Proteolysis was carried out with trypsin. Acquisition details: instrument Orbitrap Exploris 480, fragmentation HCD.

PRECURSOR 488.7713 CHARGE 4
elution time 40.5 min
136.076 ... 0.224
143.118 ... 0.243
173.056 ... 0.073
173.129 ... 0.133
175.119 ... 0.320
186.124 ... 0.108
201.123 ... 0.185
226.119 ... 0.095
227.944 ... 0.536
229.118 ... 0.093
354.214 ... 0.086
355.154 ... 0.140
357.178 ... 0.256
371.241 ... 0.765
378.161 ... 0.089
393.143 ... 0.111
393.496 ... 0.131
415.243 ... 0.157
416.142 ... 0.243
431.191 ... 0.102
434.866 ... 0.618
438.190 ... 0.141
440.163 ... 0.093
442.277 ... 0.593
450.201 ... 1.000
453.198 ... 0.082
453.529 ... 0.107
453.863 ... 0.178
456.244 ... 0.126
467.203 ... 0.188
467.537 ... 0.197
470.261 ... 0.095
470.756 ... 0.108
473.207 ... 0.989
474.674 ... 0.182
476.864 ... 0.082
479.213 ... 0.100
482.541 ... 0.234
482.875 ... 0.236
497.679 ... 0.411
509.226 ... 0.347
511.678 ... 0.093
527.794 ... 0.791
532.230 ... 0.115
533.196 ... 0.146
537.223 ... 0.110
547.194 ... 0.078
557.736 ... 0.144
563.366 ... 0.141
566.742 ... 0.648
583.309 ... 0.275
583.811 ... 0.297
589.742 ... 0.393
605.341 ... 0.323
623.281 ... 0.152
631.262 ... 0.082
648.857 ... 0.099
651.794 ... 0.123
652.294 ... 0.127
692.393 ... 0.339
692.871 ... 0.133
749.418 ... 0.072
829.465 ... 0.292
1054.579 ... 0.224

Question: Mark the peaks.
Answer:
527.79  y8 2+
175.12  y1
583.81  y9-H2O 2+ isotope
829.47  y6
583.31  y9-H2O 2+
357.18  b3
1054.58  y8
201.12  a2
563.37  y4
456.24  b4
470.76  y7-NH3 2+
648.86  y10 2+
470.26  y7-H2O 2+
229.12  b2

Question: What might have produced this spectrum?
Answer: VEQVLSLEPQHELKFR (prob. 0.99)